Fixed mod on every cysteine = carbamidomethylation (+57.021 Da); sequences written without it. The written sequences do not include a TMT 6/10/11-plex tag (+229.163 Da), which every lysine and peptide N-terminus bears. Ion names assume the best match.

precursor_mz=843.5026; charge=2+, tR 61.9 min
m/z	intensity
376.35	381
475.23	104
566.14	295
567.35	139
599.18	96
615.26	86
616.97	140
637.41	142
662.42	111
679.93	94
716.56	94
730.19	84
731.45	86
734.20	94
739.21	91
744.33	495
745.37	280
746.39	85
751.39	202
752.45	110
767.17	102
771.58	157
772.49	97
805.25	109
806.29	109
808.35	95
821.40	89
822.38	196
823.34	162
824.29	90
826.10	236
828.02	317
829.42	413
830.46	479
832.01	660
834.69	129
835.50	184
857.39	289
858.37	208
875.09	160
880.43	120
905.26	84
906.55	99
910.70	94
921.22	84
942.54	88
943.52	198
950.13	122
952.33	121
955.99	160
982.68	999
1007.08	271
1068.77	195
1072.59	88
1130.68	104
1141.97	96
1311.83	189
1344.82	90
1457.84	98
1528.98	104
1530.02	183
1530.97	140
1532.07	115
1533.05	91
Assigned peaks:
* 376.35 = y1
* 475.23 = y2
* 615.26 = b5
* 744.33 = b6
* 745.37 = b6 M+1
* 829.42 = y5
* 834.69 = parent-H2O++
* 857.39 = b7
* 942.54 = y6
Ranking:
1) GAGSLELPAWVK, highly likely
Calculated monoisotopic mass: 1684.9918 Da
Error: -0.7 ppm
Bonds covered: 5 of 11
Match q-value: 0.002
Neutral mass: 1684.991 Da

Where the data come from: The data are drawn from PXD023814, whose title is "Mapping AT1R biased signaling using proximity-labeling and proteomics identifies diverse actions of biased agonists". Taxon: Homo sapiens. Conditions of this sample: material: cells (streptavidin-enriched proximity-labeled proteins); genotype: doxycycline-inducible AT1R-APEX overexpression; extract: biotin-streptavidin enrichment; method: TMT multiplexed labeling, Orbitrap. The peptides come from proteins digested with trypsin. The data were collected using CID fragmentation. Fragment m/z values are accurate only to about 0.5.